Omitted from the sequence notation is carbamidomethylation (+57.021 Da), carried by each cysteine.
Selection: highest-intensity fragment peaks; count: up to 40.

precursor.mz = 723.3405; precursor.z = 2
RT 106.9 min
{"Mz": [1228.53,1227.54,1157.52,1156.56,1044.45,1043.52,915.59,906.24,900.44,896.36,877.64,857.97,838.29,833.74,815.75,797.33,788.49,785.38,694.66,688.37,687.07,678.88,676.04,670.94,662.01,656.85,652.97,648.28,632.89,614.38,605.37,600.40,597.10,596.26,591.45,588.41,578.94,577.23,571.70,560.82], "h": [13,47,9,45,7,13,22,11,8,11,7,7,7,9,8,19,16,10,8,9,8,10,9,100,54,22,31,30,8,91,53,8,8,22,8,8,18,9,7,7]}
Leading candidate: DRMSSFGDFIALS - confident, 99%
Modified residues: none
Elemental formula: C63H96N16O21S
Calculated monoisotopic mass: 1444.6657 Da
Share of listed intensity explained: 46%
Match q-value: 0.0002
Taxon: Schizosaccharomyces pombe
Observed mass: 1444.666 Da
What each peak is:
- b5, 577.23
- b11 2+, 614.38
- y12-H2O 2+, 656.85
- b12 2+, 670.94
- b8, 896.36
- y10, 1043.52
- y10 isotope, 1044.45
- b10, 1156.56
- b10 isotope, 1157.52
- b11, 1227.54
- b11 isotope, 1228.53

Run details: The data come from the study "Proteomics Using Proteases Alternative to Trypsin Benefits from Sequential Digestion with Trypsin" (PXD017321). In terms of species, the sample is from Schizosaccharomyces pombe OY26. Sample conditions: strain: oy26; material: whole cell lysate; extract: in-gel digest with AspN. Protein digestion was performed with Asp-N. MS2 spectra: CID, acquired on LTQ Orbitrap Elite. The fragment scans are low resolution (about ±0.5 m/z).